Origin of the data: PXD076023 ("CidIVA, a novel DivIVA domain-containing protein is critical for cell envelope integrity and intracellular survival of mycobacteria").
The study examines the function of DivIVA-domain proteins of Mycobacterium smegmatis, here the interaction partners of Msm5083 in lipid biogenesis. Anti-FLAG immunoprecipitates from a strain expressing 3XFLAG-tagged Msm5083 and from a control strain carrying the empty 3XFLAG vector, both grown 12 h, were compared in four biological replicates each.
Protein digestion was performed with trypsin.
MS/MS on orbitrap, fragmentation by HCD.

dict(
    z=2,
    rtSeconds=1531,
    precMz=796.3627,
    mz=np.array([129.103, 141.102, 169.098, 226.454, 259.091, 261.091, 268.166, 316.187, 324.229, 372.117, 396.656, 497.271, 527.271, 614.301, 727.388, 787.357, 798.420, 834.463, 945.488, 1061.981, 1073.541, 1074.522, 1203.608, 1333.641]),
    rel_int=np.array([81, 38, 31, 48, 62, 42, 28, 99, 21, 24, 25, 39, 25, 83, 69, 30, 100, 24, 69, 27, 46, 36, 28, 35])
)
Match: EEMEQFALSSHQR, 99%
Modifications: none
Intensity explained: 53%
Cleavages seen: 7 of 12
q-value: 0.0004
Observed mass: 1590.711 Da
Identified fragments: 259.091 b2+, 261.091 internal EM, 372.117 b3-H2O+, 527.271 y4+, 614.301 y5+, 727.388 y6+, 787.357 precursor-H2O++, 798.420 y7+, 945.488 y8+, 1073.541 y9+, 1333.641 y11+